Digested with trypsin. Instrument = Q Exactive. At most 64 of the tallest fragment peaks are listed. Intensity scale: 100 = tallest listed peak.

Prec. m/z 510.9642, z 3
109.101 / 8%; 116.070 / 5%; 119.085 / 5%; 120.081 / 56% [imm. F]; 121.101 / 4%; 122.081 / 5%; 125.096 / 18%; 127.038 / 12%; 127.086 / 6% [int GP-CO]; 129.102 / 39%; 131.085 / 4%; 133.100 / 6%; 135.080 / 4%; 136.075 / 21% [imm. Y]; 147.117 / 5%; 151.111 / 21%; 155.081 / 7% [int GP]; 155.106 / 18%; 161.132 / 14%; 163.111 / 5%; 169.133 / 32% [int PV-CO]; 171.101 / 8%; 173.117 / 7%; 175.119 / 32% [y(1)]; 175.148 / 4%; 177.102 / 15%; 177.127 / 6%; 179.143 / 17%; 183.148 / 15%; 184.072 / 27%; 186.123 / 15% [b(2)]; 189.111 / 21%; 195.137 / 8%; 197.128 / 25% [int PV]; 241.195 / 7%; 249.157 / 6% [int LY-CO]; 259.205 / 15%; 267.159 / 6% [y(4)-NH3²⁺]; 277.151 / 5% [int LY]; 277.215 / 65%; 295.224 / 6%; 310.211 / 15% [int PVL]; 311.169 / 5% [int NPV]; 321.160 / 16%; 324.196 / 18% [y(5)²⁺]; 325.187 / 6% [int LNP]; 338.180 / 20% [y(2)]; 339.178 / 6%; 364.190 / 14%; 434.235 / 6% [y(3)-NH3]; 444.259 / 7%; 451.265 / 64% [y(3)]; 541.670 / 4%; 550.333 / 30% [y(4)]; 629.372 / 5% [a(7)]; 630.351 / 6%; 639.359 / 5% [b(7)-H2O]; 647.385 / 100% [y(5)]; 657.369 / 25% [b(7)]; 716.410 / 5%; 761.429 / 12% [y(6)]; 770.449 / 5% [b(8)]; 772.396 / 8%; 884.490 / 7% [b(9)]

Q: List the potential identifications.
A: GKGPLGFLNPVLYR - 0.99

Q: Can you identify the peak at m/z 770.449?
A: m/z 770.449 is labelled b(8), which refers to the first 8 residues (GKGPLGFL), charge 1+.

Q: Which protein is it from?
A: tripeptidyl-peptidase II (AnigIFM63604_008008, A0A9W6E7B3), residues 584 to 597 (other genes whose proteins hold it: 3).

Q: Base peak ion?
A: The ion y(5) accounts for m/z 647.385: the last 5 residues (PVLYR), charge 1+.